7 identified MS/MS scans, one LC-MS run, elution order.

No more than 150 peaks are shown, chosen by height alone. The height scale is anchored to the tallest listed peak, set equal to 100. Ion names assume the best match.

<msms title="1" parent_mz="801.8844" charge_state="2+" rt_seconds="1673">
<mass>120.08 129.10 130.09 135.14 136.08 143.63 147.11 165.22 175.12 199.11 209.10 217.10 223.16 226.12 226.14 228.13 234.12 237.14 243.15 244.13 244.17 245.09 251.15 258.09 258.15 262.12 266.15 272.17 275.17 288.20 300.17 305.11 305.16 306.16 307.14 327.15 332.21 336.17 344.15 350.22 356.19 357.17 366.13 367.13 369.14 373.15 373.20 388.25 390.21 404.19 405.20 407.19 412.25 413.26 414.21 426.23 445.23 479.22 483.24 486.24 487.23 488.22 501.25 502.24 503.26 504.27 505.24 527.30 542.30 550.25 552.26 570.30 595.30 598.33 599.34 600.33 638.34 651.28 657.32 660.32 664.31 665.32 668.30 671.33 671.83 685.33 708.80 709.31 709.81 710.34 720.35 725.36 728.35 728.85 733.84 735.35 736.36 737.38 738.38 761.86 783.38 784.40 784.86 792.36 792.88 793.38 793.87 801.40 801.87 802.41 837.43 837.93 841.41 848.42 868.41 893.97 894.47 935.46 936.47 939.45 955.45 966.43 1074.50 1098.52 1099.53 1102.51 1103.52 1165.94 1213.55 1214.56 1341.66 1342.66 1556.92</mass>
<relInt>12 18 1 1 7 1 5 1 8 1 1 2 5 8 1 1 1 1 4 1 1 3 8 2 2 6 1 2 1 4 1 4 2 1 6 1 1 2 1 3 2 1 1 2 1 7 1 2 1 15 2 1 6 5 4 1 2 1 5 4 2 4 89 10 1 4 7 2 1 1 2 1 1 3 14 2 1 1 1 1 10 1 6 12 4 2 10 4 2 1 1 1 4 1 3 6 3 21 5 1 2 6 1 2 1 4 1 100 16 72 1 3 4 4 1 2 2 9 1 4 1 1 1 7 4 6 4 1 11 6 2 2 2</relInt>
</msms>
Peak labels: y1 = 147.11, y2 = 307.14, y3 = 404.19, y4 = 501.25, y5 = 664.31, y6 = 735.35, y7 = 848.42, y8 = 935.46, y9 = 1098.52, y10 = 1213.55, y11 = 1341.66, y11²⁺ = 671.33, y12²⁺ = 728.35, b2 = 262.12, b3 = 390.21, b4 = 505.24, b5 = 668.30, b7 = 868.41, b8 = 939.45, b9 = 1102.51, y1-H2O = 129.10, y1-NH3 = 130.09, y4-H2O = 483.24, b2-NH3 = 245.09, b4-H2O = 487.23, b4-NH3 = 488.22, b5-NH3 = 651.28, a2 = 234.12, p-H2O²⁺ = 792.88, p-NH3²⁺ = 793.38, int NK = 243.15, int KD = 244.13, int PC(cam) = 258.09, int DYS = 366.13, int KDY = 407.19, F immonium = 120.08, Y immonium = 136.08, y3 M+1 = 405.20, y5 M+1 = 665.32, y11²⁺ M+1 = 671.83, y12²⁺ M+1 = 728.85, y6 M+1 = 736.36, y8 M+1 = 936.47, y9 M+1 = 1099.53, b9 M+1 = 1103.52, y10 M+1 = 1214.56, y11 M+1 = 1342.66
Proposed peptide: FNKDYSLAYPPC(cam)K
Certainty: 99%
Calculated monoisotopic mass: 1601.7548 Da | Precursor error: -0.4 ppm | Share of listed intensity explained: 42% | Backbone bonds with an ion: 12 of 12

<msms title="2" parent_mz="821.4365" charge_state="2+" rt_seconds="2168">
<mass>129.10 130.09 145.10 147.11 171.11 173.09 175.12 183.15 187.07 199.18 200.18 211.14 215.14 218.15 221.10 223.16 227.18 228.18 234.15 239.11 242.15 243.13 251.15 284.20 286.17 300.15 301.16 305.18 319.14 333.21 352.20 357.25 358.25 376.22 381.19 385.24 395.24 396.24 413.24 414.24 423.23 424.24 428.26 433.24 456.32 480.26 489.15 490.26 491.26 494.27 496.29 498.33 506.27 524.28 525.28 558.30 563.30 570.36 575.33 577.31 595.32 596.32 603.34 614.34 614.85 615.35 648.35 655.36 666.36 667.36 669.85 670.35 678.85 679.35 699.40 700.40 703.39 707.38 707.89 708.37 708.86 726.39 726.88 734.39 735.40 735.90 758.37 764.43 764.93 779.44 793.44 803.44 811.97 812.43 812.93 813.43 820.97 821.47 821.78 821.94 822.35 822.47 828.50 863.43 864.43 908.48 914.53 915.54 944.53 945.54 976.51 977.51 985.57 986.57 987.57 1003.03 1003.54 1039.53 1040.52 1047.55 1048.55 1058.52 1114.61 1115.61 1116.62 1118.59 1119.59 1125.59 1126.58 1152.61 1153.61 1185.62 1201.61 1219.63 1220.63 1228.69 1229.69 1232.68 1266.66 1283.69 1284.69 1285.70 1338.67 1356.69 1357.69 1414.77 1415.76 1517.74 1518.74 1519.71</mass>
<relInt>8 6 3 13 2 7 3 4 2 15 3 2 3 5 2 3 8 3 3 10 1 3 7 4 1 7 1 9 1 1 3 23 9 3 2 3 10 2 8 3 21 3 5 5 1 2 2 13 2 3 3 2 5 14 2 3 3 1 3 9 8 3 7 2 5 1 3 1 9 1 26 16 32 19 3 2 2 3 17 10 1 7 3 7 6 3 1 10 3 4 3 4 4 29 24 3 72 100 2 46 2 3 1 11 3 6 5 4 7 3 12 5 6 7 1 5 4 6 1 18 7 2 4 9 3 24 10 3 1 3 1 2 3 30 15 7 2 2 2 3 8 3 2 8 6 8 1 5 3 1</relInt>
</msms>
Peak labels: y1 = 147.11, y2 = 218.15, y3 = 305.18, y4 = 376.22, y5 = 433.24, y6 = 490.26, y7 = 603.34, y8 = 734.39, y9 = 863.43, y10 = 976.51, y11 = 1047.55, y12 = 1118.59, y13 = 1219.63, y14 = 1356.69, y14²⁺ = 678.85, y15²⁺ = 735.40, b2 = 173.09, b3 = 286.17, b4 = 423.23, b5 = 524.28, b6 = 595.32, b7 = 666.36, b8 = 779.44, b9 = 908.48, b10 = 1039.53, b11 = 1152.61, b13 = 1266.66, y1-H2O = 129.10, y1-NH3 = 130.09, y13-H2O = 1201.61, y14-H2O = 1338.67, y14-H2O²⁺ = 669.85, y15-H2O²⁺ = 726.39, y15-NH3²⁺ = 726.88, b5-H2O = 506.27, b6-H2O = 577.31, b7-H2O = 648.35, a2 = 145.10, a4 = 395.24, a5 = 496.29, p-H2O²⁺ = 812.43, int LG = 171.11, int IE-CO = 215.14, int HT-H2O = 221.10, int IH-CO = 223.16, int HT = 239.11, int IE = 243.13, int IH = 251.15, int IHT = 352.20, int HTAA = 381.19, a4 M+1 = 396.24, b4 M+1 = 424.24, b5 M+1 = 525.28, b6 M+1 = 596.32, b7 M+1 = 667.36, y14-H2O²⁺ M+1 = 670.35, y14²⁺ M+1 = 679.35, p-H2O²⁺ M+1 = 812.93, p-H2O²⁺ M+2 = 813.43, y9 M+1 = 864.43, y10 M+1 = 977.51, y11 M+1 = 1048.55, y12 M+1 = 1119.59, b11 M+1 = 1153.61, y13 M+1 = 1220.63, y14 M+1 = 1357.69
Proposed peptide: TAIHTAAIEMLGGASAK
Certainty: 99%
Calculated monoisotopic mass: 1640.8556 Da | Precursor error: +1.7 ppm | Share of listed intensity explained: 50% | Backbone bonds with an ion: 15 of 16

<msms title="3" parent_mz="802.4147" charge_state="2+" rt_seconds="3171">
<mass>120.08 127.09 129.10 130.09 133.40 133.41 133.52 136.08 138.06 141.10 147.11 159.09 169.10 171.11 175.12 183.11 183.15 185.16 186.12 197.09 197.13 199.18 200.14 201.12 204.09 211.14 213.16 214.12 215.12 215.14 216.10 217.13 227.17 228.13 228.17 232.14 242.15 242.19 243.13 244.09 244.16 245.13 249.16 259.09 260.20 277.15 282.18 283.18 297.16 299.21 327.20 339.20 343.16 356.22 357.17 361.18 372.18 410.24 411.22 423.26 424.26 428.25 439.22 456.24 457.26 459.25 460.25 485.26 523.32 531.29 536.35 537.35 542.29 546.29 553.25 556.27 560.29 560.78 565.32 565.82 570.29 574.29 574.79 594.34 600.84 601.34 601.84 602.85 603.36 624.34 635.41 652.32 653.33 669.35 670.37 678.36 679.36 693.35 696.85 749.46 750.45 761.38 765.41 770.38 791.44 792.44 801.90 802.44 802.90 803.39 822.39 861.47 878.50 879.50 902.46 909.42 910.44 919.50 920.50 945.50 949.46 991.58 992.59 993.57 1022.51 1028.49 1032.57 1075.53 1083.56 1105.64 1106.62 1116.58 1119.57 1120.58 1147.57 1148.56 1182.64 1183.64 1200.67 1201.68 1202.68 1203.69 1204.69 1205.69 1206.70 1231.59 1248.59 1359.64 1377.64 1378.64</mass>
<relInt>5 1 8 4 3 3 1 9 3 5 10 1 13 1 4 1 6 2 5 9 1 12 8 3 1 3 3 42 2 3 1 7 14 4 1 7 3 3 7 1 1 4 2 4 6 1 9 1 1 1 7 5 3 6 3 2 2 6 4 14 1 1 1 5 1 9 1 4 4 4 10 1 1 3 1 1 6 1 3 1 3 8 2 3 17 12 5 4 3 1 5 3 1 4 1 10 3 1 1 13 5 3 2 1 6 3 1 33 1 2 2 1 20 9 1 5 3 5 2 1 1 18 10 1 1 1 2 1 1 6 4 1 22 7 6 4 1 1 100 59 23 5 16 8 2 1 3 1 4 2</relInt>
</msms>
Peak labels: y1 = 147.11, y4 = 459.25, y5 = 546.29, y6 = 693.35, y7 = 822.39, y8 = 909.42, y9 = 1022.51, y10 = 1119.57, y10²⁺ = 560.29, y11 = 1248.59, y12 = 1377.64, b2 = 227.17, b3 = 356.22, b4 = 485.26, y1-H2O = 129.10, y1-NH3 = 130.09, y11-NH3 = 1231.59, y12-H2O = 1359.64, a2 = 199.18, a4 = 457.26, F immonium = 120.08, y4 M+1 = 460.25, y10 M+1 = 1120.58, y12 M+1 = 1378.64
Proposed peptide: LLEEPLSEFSPQSK
Certainty: 99%
Calculated monoisotopic mass: 1602.8141 Da | Precursor error: +0.5 ppm | Share of listed intensity explained: 15% | Backbone bonds with an ion: 10 of 13

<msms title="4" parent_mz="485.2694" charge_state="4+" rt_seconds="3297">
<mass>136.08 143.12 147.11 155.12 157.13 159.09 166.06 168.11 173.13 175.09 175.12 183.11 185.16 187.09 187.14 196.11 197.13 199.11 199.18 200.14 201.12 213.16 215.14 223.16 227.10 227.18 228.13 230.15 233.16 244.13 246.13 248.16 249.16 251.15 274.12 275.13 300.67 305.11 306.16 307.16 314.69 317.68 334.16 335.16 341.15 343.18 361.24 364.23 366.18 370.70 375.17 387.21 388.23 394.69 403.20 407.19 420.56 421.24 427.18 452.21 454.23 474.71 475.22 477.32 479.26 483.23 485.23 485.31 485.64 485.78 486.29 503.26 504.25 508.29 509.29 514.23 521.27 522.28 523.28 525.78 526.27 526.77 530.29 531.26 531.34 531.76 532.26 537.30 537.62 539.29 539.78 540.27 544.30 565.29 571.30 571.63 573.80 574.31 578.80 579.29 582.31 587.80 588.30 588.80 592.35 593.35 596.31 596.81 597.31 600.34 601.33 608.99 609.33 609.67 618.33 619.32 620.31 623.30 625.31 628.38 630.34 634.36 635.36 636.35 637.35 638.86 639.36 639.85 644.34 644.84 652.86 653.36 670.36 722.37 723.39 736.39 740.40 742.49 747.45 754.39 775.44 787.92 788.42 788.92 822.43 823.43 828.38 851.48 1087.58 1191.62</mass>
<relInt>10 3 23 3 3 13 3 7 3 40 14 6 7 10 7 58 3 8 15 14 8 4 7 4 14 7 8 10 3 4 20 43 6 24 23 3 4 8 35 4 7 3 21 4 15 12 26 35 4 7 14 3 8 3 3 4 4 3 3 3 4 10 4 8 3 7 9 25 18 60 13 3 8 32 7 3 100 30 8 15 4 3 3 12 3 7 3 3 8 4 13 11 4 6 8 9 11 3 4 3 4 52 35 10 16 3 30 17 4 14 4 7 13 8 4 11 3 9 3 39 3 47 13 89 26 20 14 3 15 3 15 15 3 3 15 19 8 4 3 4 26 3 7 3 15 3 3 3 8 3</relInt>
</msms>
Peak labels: y1 = 147.11, y2 = 248.16, y3 = 361.24, y4 = 521.27, y5 = 634.36, y5²⁺ = 317.68, y6 = 747.45, y9 = 1087.58, y9²⁺ = 544.30, y13²⁺ = 787.92, y14³⁺ = 571.30, y15³⁺ = 608.99, b2 = 227.18, b3 = 364.23, b4 = 477.32, b5 = 592.35, b6 = 723.39, b7 = 851.48, b9²⁺ = 539.29, b10 = 1191.62, b10²⁺ = 596.31, b11²⁺ = 652.86, y2-H2O = 230.15, y4-H2O = 503.26, y4-NH3 = 504.25, y12-H2O²⁺ = 722.37, b9-H2O²⁺ = 530.29, b10-NH3²⁺ = 587.80, b11-NH3²⁺ = 644.34, a2 = 199.18, int PEN = 341.15, int HLD = 366.18, int DMK = 375.17, int ILC(cam) = 387.21, int PENI = 454.23, int LHLD = 479.26, y2 M+1 = 249.16, y4 M+1 = 522.28, y4 M+2 = 523.28, y14³⁺ M+1 = 571.63, b10-NH3²⁺ M+1 = 588.30, b10-NH3²⁺ M+2 = 588.80, b5 M+1 = 593.35, b10²⁺ M+1 = 596.81, b10²⁺ M+2 = 597.31, y15³⁺ M+1 = 609.33, y15³⁺ M+2 = 609.67, y5 M+1 = 635.36, b11-NH3²⁺ M+1 = 644.84, b11²⁺ M+1 = 653.36
Proposed peptide: ILHLDMKPENILC(cam)LTK
Certainty: 99%
Calculated monoisotopic mass: 1937.0478 Da | Precursor error: +0.3 ppm | Share of listed intensity explained: 40% | Backbone bonds with an ion: 14 of 15

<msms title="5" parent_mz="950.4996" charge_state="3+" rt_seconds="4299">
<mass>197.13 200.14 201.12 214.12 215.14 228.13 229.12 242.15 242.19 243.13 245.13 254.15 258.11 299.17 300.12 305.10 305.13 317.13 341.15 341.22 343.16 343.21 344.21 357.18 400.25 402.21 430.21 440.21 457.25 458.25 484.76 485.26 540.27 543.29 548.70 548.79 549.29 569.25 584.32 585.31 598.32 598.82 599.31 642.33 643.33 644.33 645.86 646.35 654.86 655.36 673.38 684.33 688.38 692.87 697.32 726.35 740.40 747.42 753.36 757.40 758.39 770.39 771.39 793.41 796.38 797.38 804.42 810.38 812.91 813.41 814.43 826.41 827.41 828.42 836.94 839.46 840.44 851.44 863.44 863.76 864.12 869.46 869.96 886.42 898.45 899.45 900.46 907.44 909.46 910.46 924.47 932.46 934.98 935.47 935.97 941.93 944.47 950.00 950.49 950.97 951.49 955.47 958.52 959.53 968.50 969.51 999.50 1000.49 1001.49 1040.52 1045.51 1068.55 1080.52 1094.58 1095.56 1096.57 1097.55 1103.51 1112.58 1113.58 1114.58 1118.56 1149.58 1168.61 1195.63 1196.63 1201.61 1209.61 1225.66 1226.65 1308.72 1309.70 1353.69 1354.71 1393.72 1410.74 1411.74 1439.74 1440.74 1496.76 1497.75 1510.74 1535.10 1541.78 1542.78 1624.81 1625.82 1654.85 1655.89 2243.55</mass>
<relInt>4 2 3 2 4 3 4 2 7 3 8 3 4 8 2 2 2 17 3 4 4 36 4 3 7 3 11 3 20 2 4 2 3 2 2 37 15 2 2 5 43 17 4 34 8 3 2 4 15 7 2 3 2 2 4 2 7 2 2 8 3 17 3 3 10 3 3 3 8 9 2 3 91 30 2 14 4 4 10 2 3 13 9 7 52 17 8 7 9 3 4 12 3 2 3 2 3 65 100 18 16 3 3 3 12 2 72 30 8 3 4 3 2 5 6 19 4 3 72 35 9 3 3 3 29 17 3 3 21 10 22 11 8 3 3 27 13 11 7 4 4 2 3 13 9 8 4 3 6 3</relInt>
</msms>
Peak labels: y3 = 343.21, y4 = 457.25, y5 = 585.31, y6 = 642.33, y7 = 770.39, y8 = 827.41, y9 = 898.45, y10 = 999.50, y11 = 1112.58, y12 = 1225.66, y14 = 1410.74, y15 = 1541.78, y16 = 1654.85, b4 = 400.25, b7 = 740.40, b8 = 839.46, b9 = 968.50, b9²⁺ = 484.76, b10 = 1096.57, b10²⁺ = 548.79, b11 = 1195.63, b11²⁺ = 598.32, b12 = 1308.72, b12²⁺ = 654.86, b13 = 1439.74, b14 = 1496.76, b15²⁺ = 812.91, b16²⁺ = 869.46, y7-NH3 = 753.36, y8-NH3 = 810.38, y11-H2O = 1094.58, y11-NH3 = 1095.56, y14-NH3 = 1393.72, b3-H2O = 254.15, b10-NH3²⁺ = 540.27, b12-H2O²⁺ = 645.86, b12-NH3²⁺ = 646.35, int LT-H2O = 197.13, int QV-CO = 200.14, int SL = 201.12, int NV = 214.12, int LT = 215.14, int QV = 228.13, int VE = 229.12, int QI = 242.15, int LK = 242.19, int IM = 245.13, int EQ = 258.11, int GQI = 299.17, int MGQ = 317.13, int PEN = 341.15, int QVI = 341.22, int VEQ = 357.18, int IMGQ = 430.21, int PENV = 440.21, y3 M+1 = 344.21, y4 M+1 = 458.25, b9²⁺ M+1 = 485.26, b10²⁺ M+1 = 549.29, b11²⁺ M+1 = 598.82, y6 M+1 = 643.33, y6 M+2 = 644.33, b12²⁺ M+1 = 655.36, y7 M+1 = 771.39, b15²⁺ M+1 = 813.41, y8 M+1 = 828.42, y9 M+1 = 899.45, y9 M+2 = 900.46, y10 M+1 = 1000.49, y10 M+2 = 1001.49, y11 M+1 = 1113.58, b11 M+1 = 1196.63, y14 M+1 = 1411.74, b13 M+1 = 1440.74, y15 M+1 = 1542.78
Proposed peptide: ASLKPENVEQVIMGQILTAGQGQNPAR
Certainty: 99%
Calculated monoisotopic mass: 2848.4865 Da | Precursor error: -3.4 ppm | Share of listed intensity explained: 69% | Backbone bonds with an ion: 19 of 26

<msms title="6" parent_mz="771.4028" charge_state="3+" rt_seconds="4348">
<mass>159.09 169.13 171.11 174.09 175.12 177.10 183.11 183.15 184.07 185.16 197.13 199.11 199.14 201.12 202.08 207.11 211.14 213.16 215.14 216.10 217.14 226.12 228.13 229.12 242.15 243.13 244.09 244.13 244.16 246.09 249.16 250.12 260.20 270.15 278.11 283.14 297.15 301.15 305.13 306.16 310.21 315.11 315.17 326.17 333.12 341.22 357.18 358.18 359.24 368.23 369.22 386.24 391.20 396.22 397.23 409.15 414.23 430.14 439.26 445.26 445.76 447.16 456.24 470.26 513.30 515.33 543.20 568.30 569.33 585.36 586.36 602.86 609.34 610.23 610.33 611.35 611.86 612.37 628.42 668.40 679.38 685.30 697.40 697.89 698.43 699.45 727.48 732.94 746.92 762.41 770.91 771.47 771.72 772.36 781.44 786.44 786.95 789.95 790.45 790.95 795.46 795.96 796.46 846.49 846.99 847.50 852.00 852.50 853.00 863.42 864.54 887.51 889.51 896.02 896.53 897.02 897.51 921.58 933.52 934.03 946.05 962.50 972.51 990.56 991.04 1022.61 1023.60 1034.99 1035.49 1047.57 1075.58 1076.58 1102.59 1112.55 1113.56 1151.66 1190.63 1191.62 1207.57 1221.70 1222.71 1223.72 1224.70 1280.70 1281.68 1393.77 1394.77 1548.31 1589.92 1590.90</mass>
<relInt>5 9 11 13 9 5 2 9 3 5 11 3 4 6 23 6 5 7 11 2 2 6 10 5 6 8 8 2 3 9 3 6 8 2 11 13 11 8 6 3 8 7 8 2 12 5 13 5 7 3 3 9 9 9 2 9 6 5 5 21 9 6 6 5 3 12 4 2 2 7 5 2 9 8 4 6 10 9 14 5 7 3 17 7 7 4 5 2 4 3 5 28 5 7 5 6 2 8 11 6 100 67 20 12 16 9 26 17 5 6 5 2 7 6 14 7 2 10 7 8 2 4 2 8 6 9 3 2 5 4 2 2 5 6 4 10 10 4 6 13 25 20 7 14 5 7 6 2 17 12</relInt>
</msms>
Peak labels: y1 = 175.12, y3 = 359.24, y5 = 515.33, y6 = 628.42, y7 = 727.48, y8 = 864.54, y9 = 921.58, y10 = 1022.61, y11 = 1151.66, y12 = 1280.70, y13 = 1393.77, y13²⁺ = 697.40, y14²⁺ = 746.92, y15 = 1589.92, y15²⁺ = 795.46, y16²⁺ = 852.00, y17²⁺ = 933.52, y18²⁺ = 990.56, b2 = 202.08, b3 = 333.12, b4 = 447.16, b5 = 610.23, y15-H2O²⁺ = 786.44, y19-NH3²⁺ = 1047.57, b2-H2O = 184.07, b3-H2O = 315.11, b4-NH3 = 430.14, a2 = 174.09, a3 = 305.13, int GVA = 228.13, int LPV = 310.21, int IGVA = 341.22, int NYL = 391.20, int MNY = 409.15, int PVLE = 439.26, int PVLEE = 568.30, y13²⁺ M+1 = 697.89, y15-H2O²⁺ M+1 = 786.95, y15²⁺ M+1 = 795.96, y15²⁺ M+2 = 796.46, y16²⁺ M+1 = 852.50, y16²⁺ M+2 = 853.00, y17²⁺ M+1 = 934.03, y13 M+1 = 1394.77
Proposed peptide: NSMNYLPVLEETGHVIGVAIR
Certainty: 90%
Calculated monoisotopic mass: 2311.1995 Da | Precursor error: -5.6 ppm | Share of listed intensity explained: 44% | Backbone bonds with an ion: 17 of 20

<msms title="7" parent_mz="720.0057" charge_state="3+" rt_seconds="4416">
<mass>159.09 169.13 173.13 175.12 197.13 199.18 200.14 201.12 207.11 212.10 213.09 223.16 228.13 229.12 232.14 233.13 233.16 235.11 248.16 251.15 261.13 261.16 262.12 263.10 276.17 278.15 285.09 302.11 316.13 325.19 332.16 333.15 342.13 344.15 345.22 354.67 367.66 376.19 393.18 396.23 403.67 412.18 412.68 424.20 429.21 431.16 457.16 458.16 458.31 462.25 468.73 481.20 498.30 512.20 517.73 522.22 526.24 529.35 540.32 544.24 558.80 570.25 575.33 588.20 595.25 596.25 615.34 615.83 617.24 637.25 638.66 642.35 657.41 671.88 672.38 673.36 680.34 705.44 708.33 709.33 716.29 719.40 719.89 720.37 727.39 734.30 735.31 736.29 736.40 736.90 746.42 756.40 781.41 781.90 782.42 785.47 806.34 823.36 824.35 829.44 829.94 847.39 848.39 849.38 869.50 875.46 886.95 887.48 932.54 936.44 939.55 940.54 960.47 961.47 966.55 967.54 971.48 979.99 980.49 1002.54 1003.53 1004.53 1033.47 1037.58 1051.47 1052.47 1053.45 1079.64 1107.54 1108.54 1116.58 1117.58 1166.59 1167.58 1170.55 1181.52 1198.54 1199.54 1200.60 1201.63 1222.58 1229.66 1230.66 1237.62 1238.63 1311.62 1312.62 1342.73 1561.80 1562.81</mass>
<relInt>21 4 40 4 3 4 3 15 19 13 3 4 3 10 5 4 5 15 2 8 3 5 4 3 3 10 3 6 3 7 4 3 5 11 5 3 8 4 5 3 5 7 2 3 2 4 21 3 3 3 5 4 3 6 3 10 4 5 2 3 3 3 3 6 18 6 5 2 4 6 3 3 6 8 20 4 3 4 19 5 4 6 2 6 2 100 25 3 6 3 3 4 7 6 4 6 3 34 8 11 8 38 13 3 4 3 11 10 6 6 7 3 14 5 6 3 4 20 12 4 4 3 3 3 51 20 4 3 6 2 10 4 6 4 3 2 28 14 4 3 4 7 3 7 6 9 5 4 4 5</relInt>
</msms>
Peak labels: y2 = 278.15, y3 = 393.18, y4 = 522.22, y5 = 637.25, y6 = 734.30, y6²⁺ = 367.66, y7 = 847.39, y7²⁺ = 424.20, y8 = 960.47, y9 = 1107.54, b2 = 251.15, b4 = 481.20, b5 = 595.25, b6 = 708.33, b6²⁺ = 354.67, b7 = 823.36, b7²⁺ = 412.18, b8 = 936.44, b8²⁺ = 468.73, b9 = 1051.47, b9²⁺ = 526.24, b10 = 1198.54, b11 = 1311.62, y2-NH3 = 261.13, y6-H2O = 716.29, b7-NH3²⁺ = 403.67, b9-H2O = 1033.47, b9-NH3²⁺ = 517.73, a2 = 223.16, a6 = 680.34, a10 = 1170.55, int NI-CO = 200.14, int PD = 213.09, int NI = 228.13, int ID = 229.12, int FI-CO = 233.16, int DF-CO = 235.11, int FI = 261.16, int DF = 263.10, int PDE = 342.13, int IDD = 344.15, int LDF = 376.19, int PDED = 457.16, int PDEDM = 588.20, b7²⁺ M+1 = 412.68, int PDED M+1 = 458.16, b6 M+1 = 709.33, y6 M+1 = 735.31, y7 M+1 = 848.39, y7 M+2 = 849.38, y8 M+1 = 961.47, b9 M+1 = 1052.47, y9 M+1 = 1108.54, b10 M+1 = 1199.54, b11 M+1 = 1312.62
Proposed peptide: HIDDNIDLDFIIPDEDMK
Certainty: 99%
Calculated monoisotopic mass: 2156.9936 Da | Precursor error: +0.8 ppm | Share of listed intensity explained: 53% | Backbone bonds with an ion: 14 of 17
Probable second peptide in the scan: TVWDWELLNDSKPIWTR, 3+, precursor 720.37. Ions: y1 = 175.12, b2 = 201.12, y2 = 276.17, y4 = 575.33, y5 = 672.38, y8 = 1002.54, y9 = 1116.58, y10 = 1229.66

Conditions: Sample: Psylliodes chrysocephalus. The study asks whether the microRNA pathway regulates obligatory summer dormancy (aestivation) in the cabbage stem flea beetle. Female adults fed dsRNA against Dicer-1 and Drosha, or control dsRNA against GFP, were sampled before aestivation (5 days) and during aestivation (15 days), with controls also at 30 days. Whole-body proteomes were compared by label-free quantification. Recorded for this sample: material: whole body, adult females (pool of 4). Peptides were produced with trypsin as the protease. For these measurements the instrument was Q Exactive and fragmentation was done by HCD.